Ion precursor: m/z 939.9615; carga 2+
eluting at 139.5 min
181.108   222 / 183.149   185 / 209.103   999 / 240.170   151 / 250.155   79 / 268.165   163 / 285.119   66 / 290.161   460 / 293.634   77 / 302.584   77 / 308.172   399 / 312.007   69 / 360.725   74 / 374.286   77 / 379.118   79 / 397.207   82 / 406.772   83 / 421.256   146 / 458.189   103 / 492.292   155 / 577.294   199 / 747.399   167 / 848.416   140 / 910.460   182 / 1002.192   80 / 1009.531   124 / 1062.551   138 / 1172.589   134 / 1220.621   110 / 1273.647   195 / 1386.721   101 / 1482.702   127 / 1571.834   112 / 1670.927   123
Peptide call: GPIEFDSATIDDQVLMK (confidence 90%)
PTMs: none
Calculated mass: 1877.9081 Da
Mass error: +0.2 ppm
Bonds covered: 5 of 16
Order taken from the database: G1-I3, F5-D6, S7-A8, T9-I10, D11-K17
Annotated peaks: {"y7": 848.416, "y9 +TI": 1062.551, "y11 +SA": 1220.621, "y13 +FD": 1482.702, "b3 +GPI": 268.165, "b4 +E": 397.207, "b3-H2O": 250.155, "a3": 240.170}
Probably co-isolated: HAVIALTYVYGIGNTSAK (2+), giving b2 209.103, b3 308.172, b4 421.256, b5 492.292, y6 577.294, y8 747.399, y9 910.460, y10 1009.531, y11 1172.589, y12 1273.647, y13 1386.721

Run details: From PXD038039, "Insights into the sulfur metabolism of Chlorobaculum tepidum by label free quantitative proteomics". Species: Chlorobaculum tepidum TLS. Label-free proteomics of the green sulfur bacterium Chlorobaculum tepidum at different metabolic states: sulfur production (10 h), start (20 h) and end (40 h) of sulfur consumption after incubation. Whole cell lysates and purified extracellular sulfur globules were analysed. Digestion enzyme: trypsin. Fragment ions were generated by HCD.